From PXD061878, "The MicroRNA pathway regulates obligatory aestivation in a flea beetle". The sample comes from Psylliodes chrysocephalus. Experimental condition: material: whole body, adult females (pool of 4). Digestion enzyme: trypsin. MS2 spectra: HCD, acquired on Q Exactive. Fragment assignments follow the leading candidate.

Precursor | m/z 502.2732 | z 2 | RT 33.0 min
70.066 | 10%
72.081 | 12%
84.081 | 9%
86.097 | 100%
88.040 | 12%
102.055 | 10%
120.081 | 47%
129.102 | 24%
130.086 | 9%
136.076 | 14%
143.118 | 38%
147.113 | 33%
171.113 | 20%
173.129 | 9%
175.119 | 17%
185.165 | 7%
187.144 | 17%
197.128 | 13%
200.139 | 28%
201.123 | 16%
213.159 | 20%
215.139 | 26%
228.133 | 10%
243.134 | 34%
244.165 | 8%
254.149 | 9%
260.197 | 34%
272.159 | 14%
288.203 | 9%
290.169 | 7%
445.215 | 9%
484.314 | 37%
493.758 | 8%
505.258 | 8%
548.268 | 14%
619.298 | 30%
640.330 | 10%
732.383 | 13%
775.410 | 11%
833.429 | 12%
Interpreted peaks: 175.119 is y(1); 505.258 is y(4); 619.298 is y(5); 732.383 is y(6); 833.429 is y(7); 171.113 is b(2); 272.159 is b(3); 254.149 is b(3)-H2O; 143.118 is a(2); 244.165 is a(3); 493.758 is parent-NH3++; 86.097 is Imm-L/I
Candidate: GLTLNC[+57.0215]LGR (prob. 0.99)
Mods: carbamidomethylation on C6; Error: +3.8 ppm; Backbone bonds with an ion: 5 of 8; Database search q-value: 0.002; Protein match: N-alpha-acetyltransferase 15, NatA auxiliary subunit (PSYICH_LOCUS7140, A0A9P0CUE7); Protein positions: 54-62; Organism: Psylliodes chrysocephalus; Precursor neutral mass: 1002.532 Da